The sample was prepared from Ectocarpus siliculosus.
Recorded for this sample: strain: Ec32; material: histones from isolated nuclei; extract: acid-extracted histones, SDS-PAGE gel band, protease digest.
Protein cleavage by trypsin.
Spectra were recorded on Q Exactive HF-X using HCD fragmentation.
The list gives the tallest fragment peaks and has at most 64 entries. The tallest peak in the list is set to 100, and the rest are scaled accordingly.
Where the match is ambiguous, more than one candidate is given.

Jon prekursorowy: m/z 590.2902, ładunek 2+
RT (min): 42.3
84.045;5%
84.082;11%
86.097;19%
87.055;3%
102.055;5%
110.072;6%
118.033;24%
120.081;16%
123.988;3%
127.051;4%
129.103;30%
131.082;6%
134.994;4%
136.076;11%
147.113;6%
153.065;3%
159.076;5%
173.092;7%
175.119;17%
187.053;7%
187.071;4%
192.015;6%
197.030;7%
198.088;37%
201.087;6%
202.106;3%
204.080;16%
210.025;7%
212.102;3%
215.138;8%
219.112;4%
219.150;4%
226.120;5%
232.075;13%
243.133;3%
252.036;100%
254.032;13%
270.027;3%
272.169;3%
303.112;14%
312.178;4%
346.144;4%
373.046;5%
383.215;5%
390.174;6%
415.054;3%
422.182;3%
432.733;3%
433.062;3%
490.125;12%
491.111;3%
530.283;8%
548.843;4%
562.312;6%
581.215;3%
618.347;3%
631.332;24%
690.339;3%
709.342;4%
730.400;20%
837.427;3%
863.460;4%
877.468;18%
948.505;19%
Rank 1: GC[Propionamide]AFVTFAHR
Assignment confidence: 0.75
Interpreted peaks: H immonium at 110.072, F immonium at 120.081, y1 at 175.119, a2 at 204.080, b2 at 232.075, b3 at 303.112, y2 at 312.178, y3 at 383.215, y4 at 530.283, y5 at 631.332, y6 at 730.400, y7 at 877.468, y8 at 948.505